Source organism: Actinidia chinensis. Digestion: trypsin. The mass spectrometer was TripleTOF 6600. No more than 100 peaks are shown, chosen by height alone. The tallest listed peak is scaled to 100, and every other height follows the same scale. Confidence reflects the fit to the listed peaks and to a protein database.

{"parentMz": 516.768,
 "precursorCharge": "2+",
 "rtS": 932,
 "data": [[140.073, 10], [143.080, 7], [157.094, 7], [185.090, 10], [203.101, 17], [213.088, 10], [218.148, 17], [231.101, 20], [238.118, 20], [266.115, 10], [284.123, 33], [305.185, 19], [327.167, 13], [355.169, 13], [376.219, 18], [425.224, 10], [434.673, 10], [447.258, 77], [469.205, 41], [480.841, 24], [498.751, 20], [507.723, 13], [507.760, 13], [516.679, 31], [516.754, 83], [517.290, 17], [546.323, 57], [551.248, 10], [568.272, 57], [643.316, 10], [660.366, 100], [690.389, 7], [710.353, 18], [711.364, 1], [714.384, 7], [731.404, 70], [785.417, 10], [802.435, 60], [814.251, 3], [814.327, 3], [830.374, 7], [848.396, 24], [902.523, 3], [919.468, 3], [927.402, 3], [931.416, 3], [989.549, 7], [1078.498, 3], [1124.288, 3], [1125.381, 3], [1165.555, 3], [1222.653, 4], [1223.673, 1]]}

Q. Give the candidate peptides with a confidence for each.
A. ETAANVAASAK
Assignment confidence: 99%

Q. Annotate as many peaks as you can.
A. y2+ +AK (218.148), y3+ +S (305.185), y4+ +A (376.219), y5+ +A (447.258), y6+ +V (546.323), y7+ +N (660.366), y8+ +A (731.404), y9+ +A (802.435), b2+ +ET (231.101), y8-NH3+ (714.384), y9-NH3+ (785.417), b2-H2O+ (213.088), b3-H2O+ (284.123), b5-H2O+ (469.205), b6-H2O+ (568.272), b8-H2O+ (710.353), a2+ (203.101), parent-H2O++ (507.760), AA internal (143.080)

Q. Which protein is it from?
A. Late embryogenesis abundant protein (CEY00_Acc32638, A0A2R6P2Q4), residues 13 to 23; the same sequence is also encoded elsewhere (other genes: 1).

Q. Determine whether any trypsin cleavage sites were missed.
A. No, none.

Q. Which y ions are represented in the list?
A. y2, y3, y4, y5, y6, y7, y8 and y9.